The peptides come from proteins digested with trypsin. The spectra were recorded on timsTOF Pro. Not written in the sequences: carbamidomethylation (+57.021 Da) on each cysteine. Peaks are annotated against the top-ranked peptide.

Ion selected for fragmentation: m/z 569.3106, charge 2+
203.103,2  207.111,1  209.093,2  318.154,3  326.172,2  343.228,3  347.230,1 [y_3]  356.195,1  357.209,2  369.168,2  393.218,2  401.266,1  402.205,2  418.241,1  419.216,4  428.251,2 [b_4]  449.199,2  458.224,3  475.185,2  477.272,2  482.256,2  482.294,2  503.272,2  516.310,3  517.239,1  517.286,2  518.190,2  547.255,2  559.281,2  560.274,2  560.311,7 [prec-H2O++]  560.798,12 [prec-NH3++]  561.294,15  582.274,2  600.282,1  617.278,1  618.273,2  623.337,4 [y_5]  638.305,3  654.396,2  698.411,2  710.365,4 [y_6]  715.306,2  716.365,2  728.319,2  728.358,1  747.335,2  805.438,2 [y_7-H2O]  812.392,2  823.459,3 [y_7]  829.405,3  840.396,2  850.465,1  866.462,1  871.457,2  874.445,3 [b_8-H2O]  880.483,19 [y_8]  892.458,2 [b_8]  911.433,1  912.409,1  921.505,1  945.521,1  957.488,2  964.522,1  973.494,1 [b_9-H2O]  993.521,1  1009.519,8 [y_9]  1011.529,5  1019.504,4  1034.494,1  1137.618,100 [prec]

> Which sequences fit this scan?
KEGLSFETVK - 99%

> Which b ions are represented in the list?
b4 and b8.

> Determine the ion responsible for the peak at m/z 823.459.
The peak at m/z 823.459 is the ion y_7, which here means the last 7 residues (LSFETVK), charge 1+.

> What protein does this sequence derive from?
Peptidyl-tRNA hydrolase (pth, A0A1M5HD77), residues 92 to 101.

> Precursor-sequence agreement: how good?
Error in ppm: -1.0 (calculated m/z 569.3111).